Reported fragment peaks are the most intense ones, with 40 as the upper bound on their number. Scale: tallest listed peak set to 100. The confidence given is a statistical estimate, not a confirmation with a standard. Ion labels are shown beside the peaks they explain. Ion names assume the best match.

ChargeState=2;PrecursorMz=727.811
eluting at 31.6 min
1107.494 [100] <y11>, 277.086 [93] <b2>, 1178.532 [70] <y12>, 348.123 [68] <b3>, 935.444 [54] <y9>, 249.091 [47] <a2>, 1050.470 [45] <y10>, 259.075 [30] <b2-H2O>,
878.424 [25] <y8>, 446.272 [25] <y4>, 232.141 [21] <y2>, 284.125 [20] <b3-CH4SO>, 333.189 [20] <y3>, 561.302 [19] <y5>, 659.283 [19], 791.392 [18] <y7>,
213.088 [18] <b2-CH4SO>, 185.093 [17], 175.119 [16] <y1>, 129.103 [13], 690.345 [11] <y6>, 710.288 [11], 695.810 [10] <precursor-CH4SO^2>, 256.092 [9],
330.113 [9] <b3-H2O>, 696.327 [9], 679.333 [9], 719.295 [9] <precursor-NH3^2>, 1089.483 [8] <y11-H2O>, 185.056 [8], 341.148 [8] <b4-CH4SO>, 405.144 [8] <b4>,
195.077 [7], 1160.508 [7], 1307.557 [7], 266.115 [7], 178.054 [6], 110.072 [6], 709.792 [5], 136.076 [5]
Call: M[Oxidation]EAGN[Deamidated]GSTEDLTGR
Estimated probability: 0.99
PTMs: oxidation on M1 and deamidation on N5
Elemental formula: C55H91N17O27S
Monoisotopic mass: 1453.5991 Da
Share of listed intensity explained: 84%
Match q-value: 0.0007
Stretches of unproven order: M1-E2

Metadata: The sample was digested using trypsin. Acquisition details: instrument Q Exactive, fragmentation HCD.